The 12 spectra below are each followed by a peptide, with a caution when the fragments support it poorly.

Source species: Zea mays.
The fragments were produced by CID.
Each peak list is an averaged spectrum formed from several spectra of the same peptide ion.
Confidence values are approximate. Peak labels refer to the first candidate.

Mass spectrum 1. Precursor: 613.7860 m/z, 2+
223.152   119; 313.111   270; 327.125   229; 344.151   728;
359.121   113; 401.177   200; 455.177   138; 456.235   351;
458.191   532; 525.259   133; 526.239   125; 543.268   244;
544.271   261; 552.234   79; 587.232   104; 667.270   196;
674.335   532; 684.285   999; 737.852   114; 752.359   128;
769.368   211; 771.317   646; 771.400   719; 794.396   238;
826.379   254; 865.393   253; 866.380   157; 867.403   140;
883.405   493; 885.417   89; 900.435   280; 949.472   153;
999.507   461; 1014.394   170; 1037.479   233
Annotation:
344.15,y4
401.18,y5 +G
458.19,y6 +G
587.23,y7 +E
684.29,y8 +P
771.32,y9 +S
1014.39,y11 +NE
456.24,b4
543.27,b5 +S
769.37,b7 +PE
826.38,b8 +G
883.41,b9 +G
1037.48,b11 +PG
327.13,y4-NH3
667.27,y8-NH3
525.26,b5-H2O
526.24,b5-NH3
865.39,b9-H2O
866.38,b9-NH3
ID: LVNESPEGGPGGN, 99%
Bond coverage: 8 of 12

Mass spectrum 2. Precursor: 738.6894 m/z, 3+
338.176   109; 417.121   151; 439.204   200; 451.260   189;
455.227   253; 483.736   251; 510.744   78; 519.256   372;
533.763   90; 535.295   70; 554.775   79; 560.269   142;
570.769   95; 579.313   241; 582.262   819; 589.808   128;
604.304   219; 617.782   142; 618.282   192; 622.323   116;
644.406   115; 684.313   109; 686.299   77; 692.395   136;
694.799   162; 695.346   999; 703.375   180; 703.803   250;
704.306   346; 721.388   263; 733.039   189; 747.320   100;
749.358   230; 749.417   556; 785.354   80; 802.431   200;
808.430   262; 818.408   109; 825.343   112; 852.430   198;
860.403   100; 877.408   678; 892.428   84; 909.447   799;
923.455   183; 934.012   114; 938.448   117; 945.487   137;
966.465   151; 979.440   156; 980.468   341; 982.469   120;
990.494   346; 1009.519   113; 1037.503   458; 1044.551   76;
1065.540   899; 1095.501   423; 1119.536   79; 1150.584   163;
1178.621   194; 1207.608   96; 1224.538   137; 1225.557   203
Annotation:
582.26,y4
695.35,y5 +I
808.43,y6 +I
923.46,y7 +D
980.47,y8 +G
1095.50,y9 +D
1224.54,y10 +E
618.28,y15+++
749.36,b6
877.41,b7 +Q
439.20,b7++
990.49,b8 +L
1119.54,b9 +E
560.27,b9++
617.78,b10++ +D
703.80,b12++ +GD
694.80,b12-H2O++
417.12,int(EDGD)
704.31,b12++ isotope
1225.56,y10 isotope
ID: LTFHYSQLEDGDIIC[Carbamidomethyl]FQK, 99%
Bond coverage: 10 of 17

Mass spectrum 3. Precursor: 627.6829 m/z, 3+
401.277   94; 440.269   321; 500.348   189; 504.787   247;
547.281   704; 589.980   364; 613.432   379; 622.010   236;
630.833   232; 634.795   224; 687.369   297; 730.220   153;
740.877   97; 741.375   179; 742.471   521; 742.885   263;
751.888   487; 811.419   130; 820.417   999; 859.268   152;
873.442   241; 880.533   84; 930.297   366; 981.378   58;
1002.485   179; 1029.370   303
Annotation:
401.28,y3 +LLR
500.35,y4 +V
613.43,y5 +L
742.47,y6 +E
440.27,y7++ +H
504.79,y8++ +E
630.83,y10++ +HD
687.37,y11++ +L
751.89,y12++ +E
820.42,y13++ +H
547.28,y13+++
589.98,y14+++ +K
873.44,b7
1002.49,b8 +E
634.80,b10++ +HE
740.88,b12++ +LV
742.89,y12-H2O++
811.42,y13-H2O++
ID: LKHELHDEHELVLLR, 99%
Bond coverage: 11 of 14

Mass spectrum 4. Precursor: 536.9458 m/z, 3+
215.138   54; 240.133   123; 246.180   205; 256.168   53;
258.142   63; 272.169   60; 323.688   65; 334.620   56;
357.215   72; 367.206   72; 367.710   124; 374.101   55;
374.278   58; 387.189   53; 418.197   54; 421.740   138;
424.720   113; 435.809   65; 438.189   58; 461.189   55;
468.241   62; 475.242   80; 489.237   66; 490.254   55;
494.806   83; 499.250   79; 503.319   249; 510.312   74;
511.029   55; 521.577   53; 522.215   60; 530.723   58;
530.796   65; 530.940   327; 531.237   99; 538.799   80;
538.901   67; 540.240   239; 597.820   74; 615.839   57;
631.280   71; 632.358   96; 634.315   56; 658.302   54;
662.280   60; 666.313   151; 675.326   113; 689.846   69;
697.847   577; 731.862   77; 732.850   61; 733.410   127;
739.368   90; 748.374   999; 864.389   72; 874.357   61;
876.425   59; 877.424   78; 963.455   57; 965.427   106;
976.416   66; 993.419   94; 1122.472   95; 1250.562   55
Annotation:
246.18,y2 +VK
374.28,y3 +K
503.32,y4 +E
632.36,y5 +E
733.41,y6 +T
367.21,y6++
424.72,y7++ +D
963.46,y8 +D
697.85,y11++ +QRF
748.37,y12++ +T
499.25,y12+++
215.14,b2 +LT
323.69,b5++ +QRF
876.43,b7 +DD
489.24,b8++ +T
731.86,b12++
739.37,y12-H2O++
530.94,precursor-H2O+++
240.13,int(EK-H2O)
258.14,int(EK)
357.22,int(EKV)
387.19,int(EEK)
ID: LTQRFDDTEEKVK, 99%
Bond coverage: 10 of 12; Source protein: Adenylate kinase, chloroplastic (ADK1, P43188)

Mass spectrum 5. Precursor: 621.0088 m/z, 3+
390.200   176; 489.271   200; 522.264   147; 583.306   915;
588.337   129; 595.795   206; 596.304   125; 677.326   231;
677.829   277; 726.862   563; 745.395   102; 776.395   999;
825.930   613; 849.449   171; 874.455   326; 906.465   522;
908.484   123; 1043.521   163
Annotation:
390.20,y4
489.27,y5 +V
588.34,y6 +V
849.45,y9 +GGF
906.47,y10 +G
1043.52,y11 +H
522.26,y11++
595.80,y12++ +F
677.33,y13++ +Y
726.86,y14++ +V
776.40,y15++ +V
825.93,y16++ +V
874.46,y17++ +P
583.31,y17+++
596.30,y12++ isotope
677.83,y13++ isotope
ID: LPVVVYFHGGGFVVGSAR, 99%
Bond coverage: 12 of 17

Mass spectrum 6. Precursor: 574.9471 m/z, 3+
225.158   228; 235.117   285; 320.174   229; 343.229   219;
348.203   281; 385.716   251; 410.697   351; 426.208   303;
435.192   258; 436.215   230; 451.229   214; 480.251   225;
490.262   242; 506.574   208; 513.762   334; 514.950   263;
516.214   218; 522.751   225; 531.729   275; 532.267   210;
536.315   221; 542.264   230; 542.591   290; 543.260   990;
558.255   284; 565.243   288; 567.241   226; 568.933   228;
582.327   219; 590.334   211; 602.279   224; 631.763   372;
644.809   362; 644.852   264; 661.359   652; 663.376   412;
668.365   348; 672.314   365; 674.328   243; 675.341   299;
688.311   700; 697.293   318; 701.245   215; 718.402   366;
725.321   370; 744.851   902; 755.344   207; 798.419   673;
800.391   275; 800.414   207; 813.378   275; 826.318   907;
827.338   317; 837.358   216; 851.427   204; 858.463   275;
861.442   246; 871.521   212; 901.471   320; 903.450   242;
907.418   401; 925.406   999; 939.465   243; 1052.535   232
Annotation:
435.19,y3 +C[Carbamidomethyl]QK
697.29,y5 +DF
826.32,y6 +E
925.41,y7 +V
531.73,y8++ +H
567.24,y9++ +A
631.76,y10++ +E
688.31,y11++ +I
744.85,y12++ +I
813.38,y13++ +H
542.59,y13+++
235.12,b2 +PH
348.20,b3 +I
590.33,b5 +IE
661.36,b6 +A
798.42,b7 +H
513.76,b9++ +VE
644.81,b11++ +DF
565.24,y4-NH3
907.42,y7-H2O
558.26,y9-H2O++
568.93,precursor-H2O+++
451.23,int(IEAH)
ID: PHIIEAHVEDFC[Carbamidomethyl]QK, 99%
Bond coverage: 10 of 13

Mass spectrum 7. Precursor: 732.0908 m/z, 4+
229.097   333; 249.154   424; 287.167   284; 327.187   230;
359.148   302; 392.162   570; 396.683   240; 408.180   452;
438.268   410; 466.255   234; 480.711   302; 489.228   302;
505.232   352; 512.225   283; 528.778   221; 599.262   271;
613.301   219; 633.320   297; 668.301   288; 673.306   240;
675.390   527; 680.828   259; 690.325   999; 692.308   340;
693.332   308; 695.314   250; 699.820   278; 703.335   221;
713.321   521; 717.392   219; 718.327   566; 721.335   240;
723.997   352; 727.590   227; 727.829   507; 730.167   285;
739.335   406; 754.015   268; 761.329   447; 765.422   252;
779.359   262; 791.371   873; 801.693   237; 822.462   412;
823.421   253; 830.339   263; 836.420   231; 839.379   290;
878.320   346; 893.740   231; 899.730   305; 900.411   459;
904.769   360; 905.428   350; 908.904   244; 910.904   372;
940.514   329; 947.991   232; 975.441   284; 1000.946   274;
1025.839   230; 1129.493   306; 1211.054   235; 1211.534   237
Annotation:
633.32,y5
690.33,y6 +G
791.37,y7 +T
489.23,y8++ +W
1000.95,y18++
1129.49,y21++ +ASV
1211.05,y22++ +Y
899.73,y24+++ +YL
229.10,b2 +PM
392.16,b3 +Y
505.23,b4 +L
668.30,b5 +Y
739.34,b6 +A
761.33,b13++
910.90,b16++ +IAD
673.31,y6-NH3
480.71,y8-NH3++
721.34,b6-H2O
727.59,precursor-H2O++++
727.83,precursor-NH3++++
ID: PMYLYASVWDASHIADGAWTGTYHGR, 90%
Bond coverage: 12 of 25

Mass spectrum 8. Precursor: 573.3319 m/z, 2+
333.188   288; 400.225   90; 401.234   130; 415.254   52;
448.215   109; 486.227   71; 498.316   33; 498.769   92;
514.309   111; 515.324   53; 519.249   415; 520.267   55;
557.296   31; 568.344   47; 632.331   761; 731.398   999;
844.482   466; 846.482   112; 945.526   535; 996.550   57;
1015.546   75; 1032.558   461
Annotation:
333.19,y2 +WK
448.22,y3 +D
519.25,y4 +A
632.33,y5 +L
731.40,y6 +V
844.48,y7 +L
945.53,y8 +T
1032.56,y9 +S
415.25,b4
401.23,int(STLV)
486.23,int(LADW)
ID: LSTLVLADWK, 99%
Bond coverage: 8 of 9

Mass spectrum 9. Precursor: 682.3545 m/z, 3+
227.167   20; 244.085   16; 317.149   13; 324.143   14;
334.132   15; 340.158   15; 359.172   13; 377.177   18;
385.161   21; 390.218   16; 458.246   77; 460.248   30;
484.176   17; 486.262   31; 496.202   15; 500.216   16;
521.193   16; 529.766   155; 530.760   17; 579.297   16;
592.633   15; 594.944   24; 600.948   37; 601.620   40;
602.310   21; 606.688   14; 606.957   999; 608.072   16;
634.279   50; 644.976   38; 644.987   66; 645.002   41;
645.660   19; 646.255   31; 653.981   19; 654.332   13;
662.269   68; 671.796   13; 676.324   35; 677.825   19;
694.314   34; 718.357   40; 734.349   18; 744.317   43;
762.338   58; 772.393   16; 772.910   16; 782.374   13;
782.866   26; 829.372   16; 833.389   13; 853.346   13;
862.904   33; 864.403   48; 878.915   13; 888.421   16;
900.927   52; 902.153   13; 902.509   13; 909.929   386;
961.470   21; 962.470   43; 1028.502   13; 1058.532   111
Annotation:
458.25,y3 +PWR
864.40,y6 +YKD
961.47,y7 +P
1058.53,y8 +P
529.77,y8++
579.30,y9++ +V
782.37,y12++ +ENY
909.93,y15++ +PGT
606.96,y15+++
227.17,b2 +LL
888.42,b8
900.93,y15-H2O++
676.32,precursor-H2O+++
377.18,int(NYV)
385.16,int(PGTE)
486.26,int(PPYK)
662.27,int(PGTENY)
ID: LLPGTENYVPPYKDPWR, 90%
Bond coverage: 7 of 16

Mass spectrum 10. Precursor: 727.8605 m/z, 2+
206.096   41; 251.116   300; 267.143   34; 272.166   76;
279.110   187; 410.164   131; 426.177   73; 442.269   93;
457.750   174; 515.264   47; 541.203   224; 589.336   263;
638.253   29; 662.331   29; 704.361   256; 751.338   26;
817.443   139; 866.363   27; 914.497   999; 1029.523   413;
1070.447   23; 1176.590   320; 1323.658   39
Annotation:
272.17,y2 +PR
442.27,y4 +GI
589.34,y5 +F
704.36,y6 +D
817.44,y7 +L
914.50,y8 +P
457.75,y8++
1029.52,y9 +D
515.26,y9++
1176.59,y10 +F
1323.66,y11 +F
662.33,y11++
279.11,b2 +MF
426.18,b3 +F
541.20,b4 +D
638.25,b5 +P
751.34,b6 +L
866.36,b7 +D
1070.45,b9 +FG
251.12,a2
410.16,int(FFD)
ID: MFFDPLDFGIPR, 99%
Bond coverage: 10 of 11

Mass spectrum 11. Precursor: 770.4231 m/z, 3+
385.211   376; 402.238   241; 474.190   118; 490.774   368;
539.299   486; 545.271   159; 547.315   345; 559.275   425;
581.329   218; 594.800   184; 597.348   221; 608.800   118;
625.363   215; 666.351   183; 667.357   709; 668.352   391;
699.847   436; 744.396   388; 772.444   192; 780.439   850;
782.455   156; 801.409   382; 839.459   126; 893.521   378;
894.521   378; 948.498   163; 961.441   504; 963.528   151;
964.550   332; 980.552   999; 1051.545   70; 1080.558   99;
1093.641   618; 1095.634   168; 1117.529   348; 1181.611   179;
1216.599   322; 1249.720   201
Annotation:
402.24,y3 +NLR
539.30,y4 +H
667.36,y5 +Q
780.44,y6 +L
893.52,y7 +I
980.55,y8 +S
490.77,y8++
1093.64,y9 +I
547.32,y9++
1249.72,y11 +GV
625.36,y11++
385.21,b3 +LRD
581.33,b5 +PV
744.40,b6 +Y
801.41,b7 +G
961.44,b8 +C[Carbamidomethyl]
1117.53,b10 +VG
559.28,b10++
1216.60,b11 +V
608.80,b11++
963.53,y8-NH3
699.85,b13-H2O++
668.35,y5 isotope
894.52,y7 isotope
ID: LRDPVYGC[Carbamidomethyl]VGVISILQHNLR, 50%; alternatively IRDPVYGC[Carbamidomethyl]VGVISILQHNLR, 50%
Mass alone cannot separate the I and L versions.

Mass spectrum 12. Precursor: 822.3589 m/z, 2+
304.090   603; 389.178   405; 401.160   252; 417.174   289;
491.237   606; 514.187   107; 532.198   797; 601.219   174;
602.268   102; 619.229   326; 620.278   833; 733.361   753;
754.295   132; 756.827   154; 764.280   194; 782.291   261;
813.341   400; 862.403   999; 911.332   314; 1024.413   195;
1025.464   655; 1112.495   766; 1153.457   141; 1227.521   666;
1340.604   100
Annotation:
491.24,y5
620.28,y6 +E
733.36,y7 +I
862.40,y8 +E
1025.46,y9 +Y
1112.50,y10 +S
1227.52,y11 +D
1340.60,y12 +L
756.83,y14++ +GD
304.09,b3 +MGD
417.17,b4 +L
532.20,b5 +D
619.23,b6 +S
782.29,b7 +Y
911.33,b8 +E
1024.41,b9 +I
1153.46,b10 +E
602.27,y6-H2O
514.19,b5-H2O
601.22,b6-H2O
764.28,b7-H2O
389.18,a4
754.30,a7
813.34,precursor-H2O++
401.16,int(GDLD)
ID: MGDLDSYEIEGGETK, 99%
Bond coverage: 9 of 14